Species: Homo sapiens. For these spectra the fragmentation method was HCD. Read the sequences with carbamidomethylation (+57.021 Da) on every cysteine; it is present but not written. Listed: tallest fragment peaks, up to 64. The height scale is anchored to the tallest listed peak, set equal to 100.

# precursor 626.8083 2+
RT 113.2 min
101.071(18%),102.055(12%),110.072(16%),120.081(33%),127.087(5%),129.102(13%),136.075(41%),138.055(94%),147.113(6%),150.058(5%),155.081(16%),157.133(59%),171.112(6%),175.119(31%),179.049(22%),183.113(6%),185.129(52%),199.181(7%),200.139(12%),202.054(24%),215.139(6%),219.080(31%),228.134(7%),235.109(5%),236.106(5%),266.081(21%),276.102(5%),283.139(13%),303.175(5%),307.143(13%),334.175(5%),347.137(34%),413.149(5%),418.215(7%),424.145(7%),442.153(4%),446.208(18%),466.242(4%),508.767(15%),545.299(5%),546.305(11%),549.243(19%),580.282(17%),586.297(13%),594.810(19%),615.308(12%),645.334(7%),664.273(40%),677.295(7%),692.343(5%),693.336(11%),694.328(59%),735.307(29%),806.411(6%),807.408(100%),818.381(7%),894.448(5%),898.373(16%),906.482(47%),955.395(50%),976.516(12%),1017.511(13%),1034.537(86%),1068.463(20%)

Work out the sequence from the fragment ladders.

The 2+ precursor ion, m/z 626.8083, has neutral mass 1251.602 Da.

y ions in order from the C-terminus, measured from water plus a proton (19.018):
y1 175.119: +156.101 = R
y2 303.175: +128.056 = Q
y3 466.242: +163.067 = Y
y4 580.282: +114.040 = N
y5 694.328: +114.046 = N
y6 807.408: +113.080 = L/I
y7 906.482: +99.074 = V
y8 1034.537: +128.055 = Q
From the end of the y ladder to the whole peptide (MH+): 218.07 = a gap consistent with A + M(+15.99), or M + S

b ladder (N-terminus first), start = proton (1.007):
b2 219.080: +218.073 = a gap consistent with A + M(+15.99), or M + S
b3 347.137: +128.057 = Q
b4 446.208: +99.071 = V

Putting the steps together: (218.073 Da)QVLNNYQR. This is not a full sequence. L stands for leucine or isoleucine, which have the same mass.

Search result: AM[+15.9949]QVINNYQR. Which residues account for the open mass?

The gap of 218.073 is AM[+15.9949], calculated 218.073.
Whole peptide: calculated 1251.603 Da, measured 1251.602.

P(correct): 99%
Marked peaks: y6+ 807.408, y8+ 1034.537, y5+ 694.328, y7+ 906.482, imm(Y) 136.075, b3+ 347.137, b2+ 219.080, y1+ 175.119, prec-CH4SO++ 594.810, imm(Q) 101.071, b4+ 446.208, y4+ 580.282, b2-CH4SO+ 155.081, b3-CH4SO+ 283.139, y8-NH3+ 1017.511, y5-NH3+ 677.295, a4+ 418.215, y2+ 303.175, y3+ 466.242